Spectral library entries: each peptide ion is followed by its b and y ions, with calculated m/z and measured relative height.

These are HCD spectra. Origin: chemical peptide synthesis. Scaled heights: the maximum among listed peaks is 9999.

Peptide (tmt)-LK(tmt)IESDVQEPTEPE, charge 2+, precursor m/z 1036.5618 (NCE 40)
148.060 (Intensität 1250) [y(1)]
245.113 (Intensität 9999) [y(2)]
343.254 (Intensität 1111) [b(1)]
572.256 (Intensität 278) [y(5)]
622.387 (Intensität 2637) [b(7)²⁺]
686.416 (Intensität 3749) [b(8)²⁺]
700.512 (Intensität 3054) [b(2)]
750.937 (Intensität 1388) [b(9)²⁺]
799.464 (Intensität 139) [b(10)²⁺]
813.596 (Intensität 972) [b(3)]
942.639 (Intensität 1111) [b(4)]
1029.671 (Intensität 278) [b(5)]
1144.698 (Intensität 4166) [b(6)]
1243.766 (Intensität 833) [b(7)]
1371.825 (Intensität 694) [b(8)]
1500.867 (Intensität 139) [b(9)]

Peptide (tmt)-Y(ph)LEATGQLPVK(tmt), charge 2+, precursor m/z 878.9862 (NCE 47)
376.276 (Intensität 7499) [y(1)]
473.200 (Intensität 9999) [b(1)]
475.344 (Intensität 1300) [y(2)]
572.397 (Intensität 6801) [y(3)]
586.284 (Intensität 3401) [b(2)]
685.481 (Intensität 1000) [y(4)]
715.327 (Intensität 6601) [b(3)]
786.364 (Intensität 2500) [b(4)]
887.411 (Intensität 500) [b(5)]
944.433 (Intensität 800) [b(6)]
1072.491 (Intensität 1100) [b(7)]

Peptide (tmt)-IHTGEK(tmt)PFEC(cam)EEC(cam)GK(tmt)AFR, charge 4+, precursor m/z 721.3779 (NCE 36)
175.119 (Intensität 8598) [y(1)]
322.187 (Intensität 700) [y(2)]
323.183 (Intensität 500) [y(6)³⁺]
343.254 (Intensität 8798) [b(1)]
375.566 (Intensität 900) [b(6)³⁺]
375.745 (Intensität 600) [y(4)²⁺]
393.224 (Intensität 700) [y(3)]
404.256 (Intensität 600) [y(5)²⁺]
480.313 (Intensität 4499) [b(2)]
484.271 (Intensität 4499) [y(6)²⁺]
499.954 (Intensität 500) [b(9)³⁺]
562.845 (Intensität 8598) [b(6)²⁺]
581.361 (Intensität 1000) [b(3)]
596.311 (Intensität 600) [b(11)³⁺]
639.326 (Intensität 1000) [b(12)³⁺]
684.906 (Intensität 1000) [b(8)²⁺]
693.329 (Intensität 3100) [y(9)²⁺]
749.427 (Intensität 3899) [b(9)²⁺]
757.850 (Intensität 1100) [y(10)²⁺]
767.425 (Intensität 3701) [b(5)]
768.050 (Intensität 1999) [y(15)³⁺]
801.733 (Intensität 2800) [y(16)³⁺]
829.442 (Intensität 1300) [b(10)²⁺]
830.762 (Intensität 900) [b(15)³⁺]
847.419 (Intensität 9999) [y(17)³⁺]
854.441 (Intensität 1899) [b(16)³⁺]
879.911 (Intensität 6801) [y(12)²⁺]
893.964 (Intensität 2900) [b(11)²⁺]
903.464 (Intensität 7402) [b(17)³⁺]
958.485 (Intensität 2600) [b(12)²⁺]
1058.540 (Intensität 900) [y(13)²⁺]
1151.572 (Intensität 1899) [y(15)²⁺]
1202.095 (Intensität 1700) [y(16)²⁺]

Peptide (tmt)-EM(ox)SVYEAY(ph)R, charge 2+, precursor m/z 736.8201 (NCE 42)
175.119 (Intensität 9999) [y(1)]
359.213 (Intensität 6401) [b(1)]
418.149 (Intensität 1100) [y(2)]
489.186 (Intensität 5000) [y(3)]
506.248 (Intensität 600) [b(2)]
593.280 (Intensität 700) [b(3)]
618.228 (Intensität 800) [y(4)]
692.349 (Intensität 900) [b(4)]
781.292 (Intensität 1200) [y(5)]
880.360 (Intensität 1899) [y(6)]
967.392 (Intensität 1200) [y(7)]